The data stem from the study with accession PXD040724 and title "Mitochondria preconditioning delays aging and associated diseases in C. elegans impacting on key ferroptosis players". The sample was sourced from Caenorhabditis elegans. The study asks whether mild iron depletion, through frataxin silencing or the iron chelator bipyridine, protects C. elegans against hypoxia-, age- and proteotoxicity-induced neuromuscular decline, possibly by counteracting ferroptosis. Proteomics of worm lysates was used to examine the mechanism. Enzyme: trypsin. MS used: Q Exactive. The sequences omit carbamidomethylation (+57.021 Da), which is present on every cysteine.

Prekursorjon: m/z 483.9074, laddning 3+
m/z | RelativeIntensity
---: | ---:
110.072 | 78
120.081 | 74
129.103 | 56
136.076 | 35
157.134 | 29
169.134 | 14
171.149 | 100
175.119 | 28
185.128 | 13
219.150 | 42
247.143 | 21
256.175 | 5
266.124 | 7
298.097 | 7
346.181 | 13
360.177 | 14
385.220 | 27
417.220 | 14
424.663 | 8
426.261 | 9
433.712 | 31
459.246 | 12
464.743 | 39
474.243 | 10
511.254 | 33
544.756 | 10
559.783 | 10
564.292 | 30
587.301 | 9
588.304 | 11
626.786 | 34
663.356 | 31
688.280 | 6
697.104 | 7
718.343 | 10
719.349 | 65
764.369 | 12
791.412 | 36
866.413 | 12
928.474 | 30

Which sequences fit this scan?
VVYCHQVFANGR
Confidence: very high

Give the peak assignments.
immonium H: 110.072
immonium F: 120.081
immonium Y: 136.076
a2: 171.149
y1: 175.119
int(VF-CO): 219.150
int(VF): 247.143
int(HQ): 266.124
int(CH): 298.097
y3: 346.181
y4: 417.220
y8 2+: 464.743
y9 2+: 544.756
y5: 564.292
y6: 663.356
y7: 791.412
y8: 928.474

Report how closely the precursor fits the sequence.
The deviation from the calculated m/z of 483.9067 is +1.4 ppm.

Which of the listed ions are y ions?
y1, y3, y4, y5, y6, y7, y8 and y9.

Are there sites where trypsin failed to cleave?
Zero.